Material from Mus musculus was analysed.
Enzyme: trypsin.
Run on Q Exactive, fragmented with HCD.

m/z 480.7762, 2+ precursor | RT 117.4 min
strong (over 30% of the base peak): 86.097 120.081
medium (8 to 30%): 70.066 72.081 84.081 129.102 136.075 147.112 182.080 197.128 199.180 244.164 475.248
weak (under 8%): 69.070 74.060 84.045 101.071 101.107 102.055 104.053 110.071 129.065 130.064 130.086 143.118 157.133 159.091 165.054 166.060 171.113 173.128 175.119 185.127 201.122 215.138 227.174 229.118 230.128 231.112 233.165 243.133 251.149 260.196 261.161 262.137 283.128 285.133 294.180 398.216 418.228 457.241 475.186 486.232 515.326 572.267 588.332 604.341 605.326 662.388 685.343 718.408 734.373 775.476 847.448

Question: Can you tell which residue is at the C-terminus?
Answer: Residue: lysine (K).

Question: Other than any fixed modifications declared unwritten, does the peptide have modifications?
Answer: No, none.

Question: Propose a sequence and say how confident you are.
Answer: LLMDIDLK (prob. 0.98)

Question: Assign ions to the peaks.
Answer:
86.097	imm L/I
147.112	y(1)
129.102	y(1)-H2O
84.081	imm K-NH3
199.180	a(2)
130.086	y(1)-NH3
734.373	y(6)
260.196	y(2)
104.053	imm M
847.448	y(7)
227.174	b(2)
475.186	MDID internal
101.107	imm K

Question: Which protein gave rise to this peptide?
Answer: Intermembrane lipid transfer protein VPS13C (Vps13c, Q8BX70), residues 1751 to 1758.